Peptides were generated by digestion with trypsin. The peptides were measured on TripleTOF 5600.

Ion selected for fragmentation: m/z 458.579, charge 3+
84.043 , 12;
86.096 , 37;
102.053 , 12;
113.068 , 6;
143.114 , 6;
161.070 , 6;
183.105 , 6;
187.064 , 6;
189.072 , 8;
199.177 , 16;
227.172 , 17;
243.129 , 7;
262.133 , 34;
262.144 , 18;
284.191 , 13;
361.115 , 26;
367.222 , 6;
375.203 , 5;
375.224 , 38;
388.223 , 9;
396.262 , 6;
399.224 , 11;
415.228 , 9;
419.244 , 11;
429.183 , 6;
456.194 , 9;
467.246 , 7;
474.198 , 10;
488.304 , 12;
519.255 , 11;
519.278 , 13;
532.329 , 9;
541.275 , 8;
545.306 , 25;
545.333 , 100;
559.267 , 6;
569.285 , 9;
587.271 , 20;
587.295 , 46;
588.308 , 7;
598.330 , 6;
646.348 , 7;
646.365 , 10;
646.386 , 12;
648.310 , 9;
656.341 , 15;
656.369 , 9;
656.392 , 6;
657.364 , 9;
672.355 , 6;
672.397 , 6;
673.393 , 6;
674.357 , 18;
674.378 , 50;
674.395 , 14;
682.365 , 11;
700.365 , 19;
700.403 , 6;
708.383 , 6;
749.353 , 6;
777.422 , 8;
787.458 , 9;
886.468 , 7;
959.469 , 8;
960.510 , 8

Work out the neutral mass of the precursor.
Using (m/z − 1.00728) × 3, the mass is 1372.715 Da.

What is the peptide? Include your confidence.
LLGMGDIEGLIDK, secure, 99%

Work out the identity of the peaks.
545.333 y5; 674.378 y6; 587.295 b6; 375.224 y3; 86.096 immonium L/I; 700.365 b7; 262.144 y2; 227.172 b2; 199.177 a2; 284.191 b3; 488.304 y4; 399.224 internal GLID; 682.365 b7-H2O; 787.458 y7; 569.285 b6-H2O; 656.369 y6-H2O